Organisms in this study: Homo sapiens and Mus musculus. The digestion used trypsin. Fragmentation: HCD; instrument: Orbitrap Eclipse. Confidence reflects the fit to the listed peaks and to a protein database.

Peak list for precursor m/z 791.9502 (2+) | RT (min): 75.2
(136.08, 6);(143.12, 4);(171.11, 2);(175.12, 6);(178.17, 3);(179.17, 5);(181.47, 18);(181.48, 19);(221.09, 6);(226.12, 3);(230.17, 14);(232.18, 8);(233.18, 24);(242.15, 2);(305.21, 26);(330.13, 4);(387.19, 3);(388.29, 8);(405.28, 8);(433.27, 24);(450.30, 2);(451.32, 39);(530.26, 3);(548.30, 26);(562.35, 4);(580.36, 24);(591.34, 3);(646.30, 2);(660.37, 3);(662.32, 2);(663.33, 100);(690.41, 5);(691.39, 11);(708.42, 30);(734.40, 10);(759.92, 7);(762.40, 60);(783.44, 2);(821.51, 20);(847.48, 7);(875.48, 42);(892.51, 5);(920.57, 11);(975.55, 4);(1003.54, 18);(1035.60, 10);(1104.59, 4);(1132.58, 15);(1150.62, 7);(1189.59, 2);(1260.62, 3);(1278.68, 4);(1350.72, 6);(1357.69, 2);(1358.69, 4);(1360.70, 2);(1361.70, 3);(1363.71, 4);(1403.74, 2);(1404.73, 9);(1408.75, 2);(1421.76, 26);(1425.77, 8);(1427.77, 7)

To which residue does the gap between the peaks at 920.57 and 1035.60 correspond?
For a gap of 115.03, the match is aspartate (D), with residue mass 115.03.

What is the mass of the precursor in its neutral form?
1581.886 Da. Working: subtract the proton mass 1.00728 from the m/z, then multiply by 2.

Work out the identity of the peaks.
| m/z | ion |
|---|---|
| 451.32 | y1+ +K(tmtpro) |
| 580.36 | y2+ +E |
| 708.42 | y3+ +Q |
| 821.51 | y4+ +I |
| 920.57 | y5+ +V |
| 1035.60 | y6+ +D |
| 1150.62 | y7+ +D |
| 433.27 | b1+ +(tmtpro)-Q |
| 548.30 | b2+ +D |
| 663.33 | b3+ +D |
| 762.40 | b4+ +V |
| 875.48 | b5+ +I |
| 1003.54 | b6+ +Q |
| 1132.58 | b7+ +E |
| 562.35 | y2-H2O+ |
| 690.41 | y3-H2O+ |
| 691.39 | y3-NH3+ |
| 646.30 | b3-NH3+ |
| 405.28 | a1+ |
| 734.40 | a4+ |
| 847.48 | a5+ |
| 975.55 | a6+ |
| 1104.59 | a7+ |
| 783.44 | prec-NH3++ |
| 242.15 | internal IQ |
| 330.13 | internal DDV |
| 305.21 | intact tag |

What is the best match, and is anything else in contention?
(tmtpro)-QDDVIQEK(tmtpro)
How sure: 0.99

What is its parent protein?
OTU domain-containing protein 7B (Otud7b, B2RUR8, Mus musculus), residues 86 to 93.

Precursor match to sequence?
The computed m/z is 791.9502; the error is therefore -0.1 ppm.

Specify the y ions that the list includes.
y1, y2, y3, y4, y5, y6 and y7.